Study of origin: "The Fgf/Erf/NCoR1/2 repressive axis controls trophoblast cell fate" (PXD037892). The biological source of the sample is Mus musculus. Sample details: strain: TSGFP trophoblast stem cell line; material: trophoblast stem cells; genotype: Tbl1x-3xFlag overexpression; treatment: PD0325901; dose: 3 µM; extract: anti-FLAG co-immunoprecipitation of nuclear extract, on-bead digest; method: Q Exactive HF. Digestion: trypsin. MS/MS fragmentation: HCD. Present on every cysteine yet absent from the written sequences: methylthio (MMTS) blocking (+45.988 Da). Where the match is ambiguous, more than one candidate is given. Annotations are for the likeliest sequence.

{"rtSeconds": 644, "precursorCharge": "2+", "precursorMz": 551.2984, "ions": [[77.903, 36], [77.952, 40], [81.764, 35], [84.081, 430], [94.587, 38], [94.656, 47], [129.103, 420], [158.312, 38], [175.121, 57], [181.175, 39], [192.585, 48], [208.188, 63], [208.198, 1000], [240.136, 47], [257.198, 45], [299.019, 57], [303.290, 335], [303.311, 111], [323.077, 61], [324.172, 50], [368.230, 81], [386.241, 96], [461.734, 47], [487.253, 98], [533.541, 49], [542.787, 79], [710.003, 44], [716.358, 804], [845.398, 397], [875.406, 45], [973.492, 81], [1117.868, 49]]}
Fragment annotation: 716.36 (y6) | 84.08 (imm(K-NH3)) | 845.40 (y7) | 487.25 (y8++) | 386.24 (b3) | 973.49 (y8) | 368.23 (b3-H2O) | 542.79 (parent-NH3++) | 175.12 (y1) | 257.20 (b2)
Assignment: KKEPSVEER, probability 95%
PTMs: none | Elemental formula: C46H80N14O17 | Monoisotopic mass: 1100.5826 Da | Cleavages seen: 4 of 8 | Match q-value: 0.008 | Protein match: Hepatoma-derived growth factor-related protein 2 (Hdgfl2, Q3UMU9) | Protein positions: 462-470 | Organism: Mus musculus | Order not fixed by the main ion series: P4-E8